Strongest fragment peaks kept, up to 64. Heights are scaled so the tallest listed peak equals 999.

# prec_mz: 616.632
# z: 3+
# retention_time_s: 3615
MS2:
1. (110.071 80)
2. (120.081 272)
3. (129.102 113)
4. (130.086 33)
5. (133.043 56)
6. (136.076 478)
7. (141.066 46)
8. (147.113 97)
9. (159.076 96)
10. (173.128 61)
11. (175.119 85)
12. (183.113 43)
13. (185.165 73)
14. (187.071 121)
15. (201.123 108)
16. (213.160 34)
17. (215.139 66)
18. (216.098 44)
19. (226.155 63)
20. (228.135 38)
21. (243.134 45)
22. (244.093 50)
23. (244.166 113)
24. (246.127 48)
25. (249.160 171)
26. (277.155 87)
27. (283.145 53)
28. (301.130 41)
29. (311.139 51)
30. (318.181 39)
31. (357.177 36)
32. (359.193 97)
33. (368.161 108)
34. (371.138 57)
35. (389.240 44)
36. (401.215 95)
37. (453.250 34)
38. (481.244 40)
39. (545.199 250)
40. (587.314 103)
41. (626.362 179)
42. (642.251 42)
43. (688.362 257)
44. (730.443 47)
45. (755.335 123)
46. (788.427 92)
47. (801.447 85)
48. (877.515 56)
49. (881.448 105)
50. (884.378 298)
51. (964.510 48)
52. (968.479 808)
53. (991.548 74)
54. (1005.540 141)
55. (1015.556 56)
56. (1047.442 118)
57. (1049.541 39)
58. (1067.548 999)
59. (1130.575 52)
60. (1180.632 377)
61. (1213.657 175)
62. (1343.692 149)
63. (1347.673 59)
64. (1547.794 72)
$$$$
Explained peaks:
| m/z | ion |
|---|---|
| 147.113 | y1 |
| 244.166 | y2 |
| 587.314 | y6 |
| 688.362 | y7 |
| 801.447 | y8 |
| 964.510 | y9 |
| 301.130 | b2 |
| 545.199 | b4 |
| 642.251 | b5 |
| 755.335 | b6 |
| 884.378 | b7 |
| 1047.442 | b8 |
| 129.102 | y1-H2O |
| 130.086 | y1-NH3 |
| 226.155 | y2-H2O |
| 110.071 | Imm-H |
| 136.076 | Imm-Y |
Top candidate: HYDEPLEYLTGNATPK, 99%
PTMs: none
Monoisotopic mass: 1846.8737 Da
Explained intensity: 29%
Cleavages seen: 10 of 15
Residues whose order the peaks leave open: H1-Y2, D3-E4, G11-T14

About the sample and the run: Protease used: trypsin. Run on Orbitrap Exploris 480.